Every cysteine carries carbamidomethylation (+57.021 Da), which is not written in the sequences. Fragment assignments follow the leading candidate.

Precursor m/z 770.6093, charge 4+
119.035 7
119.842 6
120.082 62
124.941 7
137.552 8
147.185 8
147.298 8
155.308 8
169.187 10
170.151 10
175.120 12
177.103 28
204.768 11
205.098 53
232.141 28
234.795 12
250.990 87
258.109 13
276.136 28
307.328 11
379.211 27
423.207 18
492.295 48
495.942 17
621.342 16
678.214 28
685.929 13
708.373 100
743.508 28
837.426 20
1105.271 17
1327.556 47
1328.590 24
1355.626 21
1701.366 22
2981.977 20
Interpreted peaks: 175.120 = y1+ +R, 232.141 = y2+ +G, 379.211 = y3+ +F, 492.295 = y4+ +L, 621.342 = y5+ +E, 708.373 = y6+ +S, 837.426 = y7+ +E, 1327.556 = y11+, 205.098 = b2+ +GF, 276.136 = b3+ +A, 423.207 = b4+ +F, 1355.626 = b12+, 177.103 = a2+, 258.109 = int DAA, 120.082 = imm(F)
Sequence: GFAFVEFELAEDAAAAIDNM[Oxidation]NESELFGR (high)
PTMs: oxidation on M20 | Molecular formula: C136H199N33O47S | Error: +5.3 ppm | Intensity explained: 59% | Bond coverage: 12 of 27 | Protein: Peptidyl-prolyl cis-trans isomerase E (PPIE, Q9UNP9) | Residues: 48-75 | Precursor neutral mass: 3078.408 Da | Order not fixed by the main ion series: G1-F2, V5-D12, A13-I17, D18-N21

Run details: Sample: Homo sapiens. Cleavage enzyme: trypsin. The peptide ions were fragmented by HCD.